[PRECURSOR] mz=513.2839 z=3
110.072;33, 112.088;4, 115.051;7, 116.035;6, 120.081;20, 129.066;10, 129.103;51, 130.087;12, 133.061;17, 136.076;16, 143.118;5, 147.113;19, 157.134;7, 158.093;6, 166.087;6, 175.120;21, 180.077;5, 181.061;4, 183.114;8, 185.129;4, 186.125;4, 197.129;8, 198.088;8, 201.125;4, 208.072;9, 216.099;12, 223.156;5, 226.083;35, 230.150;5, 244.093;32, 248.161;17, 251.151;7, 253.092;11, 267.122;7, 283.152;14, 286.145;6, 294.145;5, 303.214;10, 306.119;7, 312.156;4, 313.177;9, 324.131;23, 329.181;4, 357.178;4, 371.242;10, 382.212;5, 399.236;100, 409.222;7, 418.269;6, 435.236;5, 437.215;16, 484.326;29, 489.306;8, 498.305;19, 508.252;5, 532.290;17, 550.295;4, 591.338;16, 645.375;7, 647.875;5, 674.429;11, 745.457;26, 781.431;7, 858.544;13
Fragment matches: y1 +K at 147.113 | y2 +T at 248.161 | y4 +GI at 418.269 | y5 +A at 489.306 | y8 +AGK at 745.457 | y9 +L at 858.544 | y10++ +H at 498.305 | y12++ +AD at 591.338 | y13++ +I at 647.875 | b1 +(fo)-S at 116.035 | b2 +Q at 244.093 | b3 +I at 357.178 | y1-H2O at 129.103 | y1-NH3 at 130.087 | y2-H2O at 230.150 | y4-NH3++ at 201.125 | b2-H2O at 226.083 | a2 at 216.099 | a3 at 329.181 | int ADH at 324.131 | int IADH at 437.215 | H immonium at 110.072
Likeliest peptide: (fo)-SQIADHLAGKAGITK - probable, 90%
Calculated mass: 1536.8260 Da | Precursor mass error: +2.5 ppm | Cleavages seen: 10 of 14 | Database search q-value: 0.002 | Species: Nitrospira moscoviensis

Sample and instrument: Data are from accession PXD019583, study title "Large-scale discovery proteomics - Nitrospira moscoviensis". In terms of species, the sample is from Nitrospira moscoviensis. Recorded for this sample: strain: M-1; genome: NZ_CP011801.1; material: cells; medium: NOB mineral salts medium with nitrite; setting: membrane bioreactor, steady state; extract: membrane protein fraction (DDM solubilised). enzyme=trypsin. Acquisition was done on Q Exactive.